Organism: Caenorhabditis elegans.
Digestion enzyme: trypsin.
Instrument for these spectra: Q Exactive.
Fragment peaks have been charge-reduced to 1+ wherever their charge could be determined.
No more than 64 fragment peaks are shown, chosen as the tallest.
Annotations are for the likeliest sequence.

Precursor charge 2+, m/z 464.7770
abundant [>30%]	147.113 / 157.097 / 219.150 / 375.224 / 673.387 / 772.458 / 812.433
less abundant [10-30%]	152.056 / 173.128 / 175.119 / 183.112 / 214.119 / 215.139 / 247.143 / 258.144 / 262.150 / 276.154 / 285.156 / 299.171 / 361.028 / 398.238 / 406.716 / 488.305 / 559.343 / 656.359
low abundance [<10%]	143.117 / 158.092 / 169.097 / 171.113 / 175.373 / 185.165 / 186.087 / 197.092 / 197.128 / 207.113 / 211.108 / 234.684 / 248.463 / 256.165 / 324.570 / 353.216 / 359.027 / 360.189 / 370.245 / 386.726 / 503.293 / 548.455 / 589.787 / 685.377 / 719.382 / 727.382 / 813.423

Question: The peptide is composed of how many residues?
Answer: Peptide length = 9 residues.

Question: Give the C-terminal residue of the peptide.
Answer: That is lysine (K).

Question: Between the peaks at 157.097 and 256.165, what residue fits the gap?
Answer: The gap comes to 99.068. The residue that fits is valine (V), residue mass 99.068.

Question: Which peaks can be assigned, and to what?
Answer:
* 147.11 = y1
* 157.10 = b2
* 158.09 = int NA-CO
* 186.09 = int NA
* 214.12 = int VN
* 256.17 = b3
* 258.14 = y2-H2O
* 276.15 = y2
* 285.16 = int VNA
* 299.17 = int NAI
* 375.22 = y3
* 398.24 = int VNAI
* 488.31 = y4
* 559.34 = y5
* 656.36 = y6-NH3
* 673.39 = y6
* 772.46 = y7

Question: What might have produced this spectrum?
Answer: GVVNAIVEK (prob. 0.99)